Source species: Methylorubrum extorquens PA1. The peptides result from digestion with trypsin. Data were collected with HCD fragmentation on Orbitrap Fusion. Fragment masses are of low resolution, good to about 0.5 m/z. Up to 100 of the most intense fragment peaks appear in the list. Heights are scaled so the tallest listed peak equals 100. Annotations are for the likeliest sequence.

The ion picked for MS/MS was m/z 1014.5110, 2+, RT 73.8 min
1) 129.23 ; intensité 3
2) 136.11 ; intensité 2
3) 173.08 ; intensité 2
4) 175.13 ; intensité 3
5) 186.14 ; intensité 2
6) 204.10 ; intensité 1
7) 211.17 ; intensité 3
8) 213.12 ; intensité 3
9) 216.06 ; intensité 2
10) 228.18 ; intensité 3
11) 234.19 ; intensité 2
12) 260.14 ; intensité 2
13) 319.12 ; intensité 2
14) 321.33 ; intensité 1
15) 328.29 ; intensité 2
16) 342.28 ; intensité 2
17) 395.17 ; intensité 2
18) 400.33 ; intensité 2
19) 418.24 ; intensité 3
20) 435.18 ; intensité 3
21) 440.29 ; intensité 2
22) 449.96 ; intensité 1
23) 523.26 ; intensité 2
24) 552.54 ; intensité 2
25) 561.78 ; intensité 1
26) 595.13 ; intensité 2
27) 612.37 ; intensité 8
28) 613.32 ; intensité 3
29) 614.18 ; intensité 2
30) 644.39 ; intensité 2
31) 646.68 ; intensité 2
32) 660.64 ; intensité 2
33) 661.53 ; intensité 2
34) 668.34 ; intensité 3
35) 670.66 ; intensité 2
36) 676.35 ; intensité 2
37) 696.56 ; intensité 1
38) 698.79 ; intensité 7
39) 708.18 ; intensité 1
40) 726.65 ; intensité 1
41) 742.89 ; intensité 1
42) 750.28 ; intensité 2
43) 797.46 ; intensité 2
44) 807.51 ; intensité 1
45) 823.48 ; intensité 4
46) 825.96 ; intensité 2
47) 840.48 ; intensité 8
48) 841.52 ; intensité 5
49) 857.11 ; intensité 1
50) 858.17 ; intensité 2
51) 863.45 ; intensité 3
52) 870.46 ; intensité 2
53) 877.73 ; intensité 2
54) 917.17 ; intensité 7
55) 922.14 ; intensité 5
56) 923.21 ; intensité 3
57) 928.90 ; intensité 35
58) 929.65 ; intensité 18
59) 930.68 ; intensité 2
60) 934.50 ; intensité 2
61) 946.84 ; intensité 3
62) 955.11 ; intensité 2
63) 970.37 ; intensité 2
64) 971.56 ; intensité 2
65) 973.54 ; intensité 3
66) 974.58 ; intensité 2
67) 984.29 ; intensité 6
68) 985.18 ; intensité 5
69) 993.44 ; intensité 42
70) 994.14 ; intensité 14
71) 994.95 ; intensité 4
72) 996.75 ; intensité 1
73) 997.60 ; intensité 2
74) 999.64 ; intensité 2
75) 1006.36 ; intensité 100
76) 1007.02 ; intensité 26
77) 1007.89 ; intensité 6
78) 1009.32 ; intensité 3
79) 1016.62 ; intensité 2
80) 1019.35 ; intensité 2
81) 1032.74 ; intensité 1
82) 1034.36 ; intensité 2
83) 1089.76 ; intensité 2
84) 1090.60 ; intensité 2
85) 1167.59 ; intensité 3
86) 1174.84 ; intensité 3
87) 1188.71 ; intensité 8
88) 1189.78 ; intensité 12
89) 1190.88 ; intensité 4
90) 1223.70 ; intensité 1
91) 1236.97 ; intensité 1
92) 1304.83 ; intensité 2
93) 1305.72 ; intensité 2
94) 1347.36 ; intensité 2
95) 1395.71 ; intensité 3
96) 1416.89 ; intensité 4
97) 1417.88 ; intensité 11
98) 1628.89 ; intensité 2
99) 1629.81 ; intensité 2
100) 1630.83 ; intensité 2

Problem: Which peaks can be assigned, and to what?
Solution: [(928.90, "y_17++"), (840.48, "b_7"), (612.37, "b_5"), (1188.71, "y_11"), (841.52, "b_7 13C"), (1416.89, "y_13"), (823.48, "b_7-NH3"), (613.32, "b_5 13C"), (175.13, "y_1"), (418.24, "y_3-NH3"), (435.18, "y_3"), (661.53, "y_5"), (1089.76, "y_10"), (400.33, "b_3")]

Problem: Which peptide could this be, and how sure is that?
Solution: [+43.0058]-EARPDIDVGVASNPEFLR
How sure: 85%
Could also be: none of these (prob. 15%)

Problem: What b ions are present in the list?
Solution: b3, b5 and b7.